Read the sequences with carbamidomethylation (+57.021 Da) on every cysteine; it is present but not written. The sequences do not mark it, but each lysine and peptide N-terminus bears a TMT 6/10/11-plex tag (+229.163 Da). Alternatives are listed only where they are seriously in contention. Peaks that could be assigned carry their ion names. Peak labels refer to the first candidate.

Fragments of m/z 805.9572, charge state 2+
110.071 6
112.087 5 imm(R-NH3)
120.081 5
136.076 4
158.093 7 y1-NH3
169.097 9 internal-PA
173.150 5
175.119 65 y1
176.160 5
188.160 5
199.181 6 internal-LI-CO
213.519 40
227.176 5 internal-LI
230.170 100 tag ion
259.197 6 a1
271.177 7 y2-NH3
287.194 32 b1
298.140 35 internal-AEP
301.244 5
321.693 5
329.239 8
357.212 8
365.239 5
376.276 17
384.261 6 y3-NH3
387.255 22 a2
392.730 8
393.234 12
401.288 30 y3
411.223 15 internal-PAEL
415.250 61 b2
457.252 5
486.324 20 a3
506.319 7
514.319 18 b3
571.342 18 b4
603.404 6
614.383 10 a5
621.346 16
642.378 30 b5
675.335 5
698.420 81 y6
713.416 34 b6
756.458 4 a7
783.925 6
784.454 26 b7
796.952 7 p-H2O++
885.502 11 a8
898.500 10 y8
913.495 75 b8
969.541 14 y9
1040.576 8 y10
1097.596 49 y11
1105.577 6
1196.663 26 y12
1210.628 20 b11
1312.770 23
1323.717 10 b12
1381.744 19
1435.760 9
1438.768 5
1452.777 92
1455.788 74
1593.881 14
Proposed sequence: GQVGAAAEPAELIR
Posterior probability: 0.99
Runners-up: none close
PTMs: only the fixed ones
Molecular formula: C67[13C]4H120N19[15N]O22
Theoretical neutral mass: 1609.8991 Da
Error: +0.5 ppm
Matched intensity: 68%
Backbone bonds with an ion: 11 of 13
Source protein: Tetratricopeptide repeat protein 9A (TTC9, Q92623)
Location: 42-55
Species: Homo sapiens
Order not fixed by the main ion series: P9-E11

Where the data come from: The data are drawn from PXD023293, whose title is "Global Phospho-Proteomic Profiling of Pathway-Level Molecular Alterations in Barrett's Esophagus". Sample source (organism): Homo sapiens. Sample conditions: material: esophageal biopsy; multiplexed: Barrett's esophagus, paired adjacent normal and non-Barrett's control biopsies. Protein digestion was performed with trypsin. The data come from Q Exactive HF-X. The peak lists were processed by MaxQuant, which moves fragments of known charge to their 1+ m/z.